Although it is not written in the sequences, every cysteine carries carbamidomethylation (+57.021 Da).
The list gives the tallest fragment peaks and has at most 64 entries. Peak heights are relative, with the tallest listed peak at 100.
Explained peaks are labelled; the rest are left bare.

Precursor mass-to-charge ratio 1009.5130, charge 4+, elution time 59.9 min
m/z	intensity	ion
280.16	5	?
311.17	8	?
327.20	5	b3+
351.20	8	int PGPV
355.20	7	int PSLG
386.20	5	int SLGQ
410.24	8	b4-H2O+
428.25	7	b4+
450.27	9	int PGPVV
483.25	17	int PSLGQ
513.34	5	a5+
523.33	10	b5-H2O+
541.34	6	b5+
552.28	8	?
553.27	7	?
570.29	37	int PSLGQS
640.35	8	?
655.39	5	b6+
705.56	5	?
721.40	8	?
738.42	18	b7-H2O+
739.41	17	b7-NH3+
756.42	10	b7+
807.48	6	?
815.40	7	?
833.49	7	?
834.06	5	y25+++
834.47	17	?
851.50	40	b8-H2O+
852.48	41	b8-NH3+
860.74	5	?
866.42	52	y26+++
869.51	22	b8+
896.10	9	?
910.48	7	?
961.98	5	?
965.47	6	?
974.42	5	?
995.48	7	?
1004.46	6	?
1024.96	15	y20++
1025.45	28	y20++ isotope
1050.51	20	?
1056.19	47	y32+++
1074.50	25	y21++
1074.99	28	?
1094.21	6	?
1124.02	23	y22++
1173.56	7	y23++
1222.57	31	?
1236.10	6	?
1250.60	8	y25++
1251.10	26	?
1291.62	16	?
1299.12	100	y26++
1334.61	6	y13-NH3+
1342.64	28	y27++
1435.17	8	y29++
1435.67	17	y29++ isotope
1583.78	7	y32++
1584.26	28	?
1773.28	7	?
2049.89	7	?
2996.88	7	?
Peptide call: LVNTLNTIPSLGQSPGPVVVSNNSSAHGSQRTSGPESSMK
ID confidence: 90%
Modified residues: none | Precursor mass error: +2.5 ppm | Explained intensity: 67% | Bond coverage: 14 of 39 | Species: Homo sapiens | Residues the ladder does not order: L1-N3, P9-L11, G12-Q13, G16-P17, S21-K40

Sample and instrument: Source species: Homo sapiens. Conditions of this sample: strain: U2OS; treatment: untreated; time: 0 h; extract: His10-SUMO-2 conjugate purification (denaturing). Digestion was done with trypsin. Frag. method: HCD.